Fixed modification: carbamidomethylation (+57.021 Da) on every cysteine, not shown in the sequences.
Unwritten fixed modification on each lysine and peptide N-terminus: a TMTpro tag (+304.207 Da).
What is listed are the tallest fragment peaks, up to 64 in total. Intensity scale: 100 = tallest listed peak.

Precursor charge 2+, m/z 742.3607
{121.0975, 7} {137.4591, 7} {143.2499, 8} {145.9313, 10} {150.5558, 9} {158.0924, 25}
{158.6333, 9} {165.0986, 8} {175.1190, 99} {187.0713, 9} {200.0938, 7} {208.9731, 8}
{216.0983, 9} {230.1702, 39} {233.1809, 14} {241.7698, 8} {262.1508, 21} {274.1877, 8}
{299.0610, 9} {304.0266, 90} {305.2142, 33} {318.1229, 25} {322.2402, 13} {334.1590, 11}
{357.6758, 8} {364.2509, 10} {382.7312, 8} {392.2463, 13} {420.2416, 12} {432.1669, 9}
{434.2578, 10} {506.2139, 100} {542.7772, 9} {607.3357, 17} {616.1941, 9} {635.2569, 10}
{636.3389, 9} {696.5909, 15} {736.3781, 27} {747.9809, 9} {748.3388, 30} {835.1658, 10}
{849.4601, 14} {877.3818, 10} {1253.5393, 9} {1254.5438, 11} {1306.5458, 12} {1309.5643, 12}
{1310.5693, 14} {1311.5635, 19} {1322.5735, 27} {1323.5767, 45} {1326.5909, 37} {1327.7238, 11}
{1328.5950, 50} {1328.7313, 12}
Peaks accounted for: y1+ (175.12), y4+ (506.21), y5+ (635.26), y6+ (748.34), y7+ (877.38), b1+ (392.25), b3+ (607.34), b4+ (736.38), b5+ (849.46), y1-NH3+ (158.09), y2-NH3+ (318.12), y3-NH3+ (432.17), a1+ (364.25), whole tag (305.21)
Likeliest peptide: SSQELEGNCR
Conf.: secure
Lower-ranked matches: none
Molecular formula: C52[13C]7H99N17[15N]2O23S
Mass error: +0.7 ppm
Intensity explained: 39%
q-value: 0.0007
Species: Rattus norvegicus
Order not fixed by the main ion series: S2-Q3, G7-C9

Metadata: Derived from Rattus norvegicus. Proteolytic enzyme: trypsin. Which instrument and fragmentation? Q Exactive HF and HCD.